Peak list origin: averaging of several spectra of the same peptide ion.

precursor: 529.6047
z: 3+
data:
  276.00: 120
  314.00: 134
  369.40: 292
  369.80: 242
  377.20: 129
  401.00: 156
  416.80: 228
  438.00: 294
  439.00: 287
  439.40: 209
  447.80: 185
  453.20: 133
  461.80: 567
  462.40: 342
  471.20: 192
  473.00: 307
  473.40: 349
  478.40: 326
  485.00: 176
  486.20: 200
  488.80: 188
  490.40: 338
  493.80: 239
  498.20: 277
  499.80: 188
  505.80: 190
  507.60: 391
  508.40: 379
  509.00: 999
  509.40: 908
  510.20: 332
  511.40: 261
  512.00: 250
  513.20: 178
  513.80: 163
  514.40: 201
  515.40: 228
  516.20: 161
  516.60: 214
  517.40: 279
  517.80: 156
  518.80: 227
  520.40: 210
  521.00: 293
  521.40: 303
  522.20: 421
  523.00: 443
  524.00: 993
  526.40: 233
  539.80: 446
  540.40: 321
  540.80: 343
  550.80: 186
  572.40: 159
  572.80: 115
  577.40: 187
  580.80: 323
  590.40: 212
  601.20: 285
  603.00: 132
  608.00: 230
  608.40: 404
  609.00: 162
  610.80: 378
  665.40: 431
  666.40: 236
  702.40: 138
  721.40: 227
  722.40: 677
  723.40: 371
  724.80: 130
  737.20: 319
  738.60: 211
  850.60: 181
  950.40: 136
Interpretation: KGLQYM[Oxidation]QGGVASGFK
How sure: almost certain, 99%
Close rivals: n/a
Monoisotopic mass: 1585.7923 Da
Explained intensity: 33%
Backbone bonds with an ion: 7 of 14
Stretches of unproven order: K1-Q4, A11-K15
Fragment assignments: y5 at 509.40, y6 at 608.40, y7 at 665.40, y8 at 722.40, y9 at 850.60, y11²⁺ at 580.80, b5 at 590.40, b6 at 737.20, b6²⁺ at 369.40, b8²⁺ at 461.80, b9²⁺ at 490.40, b10²⁺ at 539.80, precursor-H2O³⁺ at 524.00, y5 isotope at 510.20, y7 isotope at 666.40, y8 isotope at 723.40

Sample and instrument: The sample was obtained from Danio rerio. The peptide ions were fragmented by CID. Fragment tolerance: 0.5 m/z.